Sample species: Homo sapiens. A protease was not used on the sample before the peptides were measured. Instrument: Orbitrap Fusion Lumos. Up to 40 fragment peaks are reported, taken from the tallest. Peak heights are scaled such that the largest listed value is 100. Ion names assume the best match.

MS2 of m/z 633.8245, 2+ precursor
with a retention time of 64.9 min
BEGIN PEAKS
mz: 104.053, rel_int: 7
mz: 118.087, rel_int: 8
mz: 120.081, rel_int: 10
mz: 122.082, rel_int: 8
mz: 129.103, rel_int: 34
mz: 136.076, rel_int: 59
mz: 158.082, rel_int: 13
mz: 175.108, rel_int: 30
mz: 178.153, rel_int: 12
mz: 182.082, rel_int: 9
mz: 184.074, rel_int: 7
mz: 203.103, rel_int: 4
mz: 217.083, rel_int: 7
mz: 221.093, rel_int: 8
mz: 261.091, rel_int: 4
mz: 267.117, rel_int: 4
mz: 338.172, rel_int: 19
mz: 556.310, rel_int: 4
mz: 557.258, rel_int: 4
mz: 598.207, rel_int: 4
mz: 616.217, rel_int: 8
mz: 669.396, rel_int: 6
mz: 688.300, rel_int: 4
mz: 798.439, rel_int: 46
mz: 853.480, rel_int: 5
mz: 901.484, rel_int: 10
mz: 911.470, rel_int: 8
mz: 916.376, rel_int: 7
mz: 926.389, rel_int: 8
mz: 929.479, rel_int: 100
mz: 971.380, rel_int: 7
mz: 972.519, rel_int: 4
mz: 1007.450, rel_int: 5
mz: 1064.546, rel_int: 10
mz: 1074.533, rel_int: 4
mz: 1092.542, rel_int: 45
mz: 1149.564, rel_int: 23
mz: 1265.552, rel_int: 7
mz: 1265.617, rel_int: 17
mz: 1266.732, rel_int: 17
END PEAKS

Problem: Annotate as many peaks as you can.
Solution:
| m/z | ion |
|---|---|
| 104.053 | imm(M) |
| 118.087 | y1 |
| 136.076 | imm(Y) |
| 175.108 | y2 |
| 221.093 | int YG |
| 261.091 | int EM |
| 338.172 | y3 |
| 556.310 | b5 |
| 669.396 | b6 |
| 798.439 | b7 |
| 901.484 | a8 |
| 911.470 | b8-H2O |
| 929.479 | b8 |
| 1007.450 | y9-H2O |
| 1064.546 | a9 |
| 1074.533 | b9-H2O |
| 1092.542 | b9 |
| 1149.564 | b10 |

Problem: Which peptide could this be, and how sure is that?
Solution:
1. KIAQDLEMYGV [0.99]

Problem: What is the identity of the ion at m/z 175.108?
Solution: m/z 175.108 is assigned as y2, that is, the last 2 residues (GV), charge 1+.

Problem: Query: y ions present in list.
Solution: y1, y2 and y3.

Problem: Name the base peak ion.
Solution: m/z 929.479 = b8; the first 8 residues (KIAQDLEM), charge 1+.